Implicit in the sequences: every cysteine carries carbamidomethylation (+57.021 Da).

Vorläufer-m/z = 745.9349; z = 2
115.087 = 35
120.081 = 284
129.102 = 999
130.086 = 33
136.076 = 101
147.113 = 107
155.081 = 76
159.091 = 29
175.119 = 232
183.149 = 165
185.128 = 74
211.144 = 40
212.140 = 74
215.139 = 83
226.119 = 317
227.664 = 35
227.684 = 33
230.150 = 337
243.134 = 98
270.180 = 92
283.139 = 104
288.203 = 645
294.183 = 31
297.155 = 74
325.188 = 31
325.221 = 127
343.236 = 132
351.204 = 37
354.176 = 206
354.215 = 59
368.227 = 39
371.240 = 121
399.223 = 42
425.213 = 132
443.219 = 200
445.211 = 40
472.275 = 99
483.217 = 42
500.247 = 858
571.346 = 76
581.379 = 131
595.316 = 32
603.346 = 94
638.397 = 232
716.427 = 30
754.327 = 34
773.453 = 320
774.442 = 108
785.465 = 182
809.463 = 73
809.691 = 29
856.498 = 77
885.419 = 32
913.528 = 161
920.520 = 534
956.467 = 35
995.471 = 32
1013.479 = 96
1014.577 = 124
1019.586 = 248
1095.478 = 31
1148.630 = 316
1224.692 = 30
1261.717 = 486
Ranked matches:
1. TKLEVFGILSDLR (confidence 0.99)
PTMs: none | Formula: C68H115N17O20 | Precursor mass error: +3.2 ppm | Share of listed intensity explained: 43% | Cleavages seen: 9 of 12 | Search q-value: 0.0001 | From protein: TonB-dependent receptor (MXAN_7331, Q1CVX9) | Location: 406-418 | Protein's organism: Myxococcus xanthus | Residues the ladder does not order: T1-K2, L9-D11
Peak labels: 120.081 is imm(F), 175.119 is y1, 212.140 is b2-H2O, 215.139 is int LE-CO, 230.150 is b2, 243.134 is int LE, 288.203 is y2, 325.221 is b3-H2O, 343.236 is b3, 472.275 is b4, 571.346 is b5, 603.346 is y5, 716.427 is y6, 773.453 is y7, 920.520 is y8, 1019.586 is y9, 1148.630 is y10, 1261.717 is y11

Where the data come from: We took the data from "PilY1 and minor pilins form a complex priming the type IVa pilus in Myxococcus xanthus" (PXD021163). The sample was taken from Myxococcus xanthus DK 1622. The sample: strain: DK1622 derivative. Protease used: trypsin. Data acquired on Q Exactive.